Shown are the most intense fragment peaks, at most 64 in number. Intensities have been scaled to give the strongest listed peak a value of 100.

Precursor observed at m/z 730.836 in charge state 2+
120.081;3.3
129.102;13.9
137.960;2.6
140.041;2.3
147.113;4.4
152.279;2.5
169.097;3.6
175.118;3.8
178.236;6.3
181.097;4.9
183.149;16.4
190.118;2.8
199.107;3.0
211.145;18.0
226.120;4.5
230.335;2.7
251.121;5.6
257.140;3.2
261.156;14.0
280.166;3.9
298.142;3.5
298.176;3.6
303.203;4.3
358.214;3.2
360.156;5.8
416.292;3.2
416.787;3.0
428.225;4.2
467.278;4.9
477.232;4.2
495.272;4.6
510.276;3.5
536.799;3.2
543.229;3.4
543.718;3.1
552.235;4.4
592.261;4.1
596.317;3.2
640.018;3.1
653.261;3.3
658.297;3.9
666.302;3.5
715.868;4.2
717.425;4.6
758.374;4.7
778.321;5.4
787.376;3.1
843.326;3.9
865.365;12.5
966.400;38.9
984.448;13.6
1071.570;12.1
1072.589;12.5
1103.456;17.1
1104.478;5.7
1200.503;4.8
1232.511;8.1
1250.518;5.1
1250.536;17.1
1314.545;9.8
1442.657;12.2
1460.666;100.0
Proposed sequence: PLFHTSGEDSENK
Confidence in the match: confident, 99%
Formula: C62H93N17O24; Backbone bonds with an ion: 9 of 12; From protein: Cell division cycle and apoptosis regulator protein 1-like (LOC113500549, A0A7E5W9M1); Location: 933-945; Protein's organism: Trichoplusia ni; Precursor neutral mass: 1459.657 Da; Termini: one end was not made by the enzyme; Residues the ladder does not order: P1-L2, G7-E8, S10-E11
Fragment assignments: 120.081 -> imm. F, 129.102 -> y1-H2O, 147.113 -> y1, 183.149 -> a2, 211.145 -> b2, 261.156 -> y2, 358.214 -> b3, 467.278 -> a4, 477.232 -> y4, 495.272 -> b4, 543.229 -> y10-H2O 2+, 543.718 -> y10-NH3 2+, 552.235 -> y10 2+, 592.261 -> y5, 596.317 -> b5, 778.321 -> y7, 865.365 -> y8, 966.400 -> y9, 984.448 -> b9, 1103.456 -> y10, 1200.503 -> b11, 1232.511 -> y11-H2O, 1250.536 -> y11, 1314.545 -> b12, 1460.666 -> p

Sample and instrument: Organisms in this study: Spodoptera frugiperda and Trichoplusia ni. Experimental condition: strain: High Five; material: cells; extract: tryptic peptides, high pH reversed-phase prefractionated; method: MaxQuant Andromeda peak list, HCD FTMS. Proteolytic enzyme: trypsin. Fragment m/z values are singly charged equivalents where a charge could be assigned, and as recorded otherwise.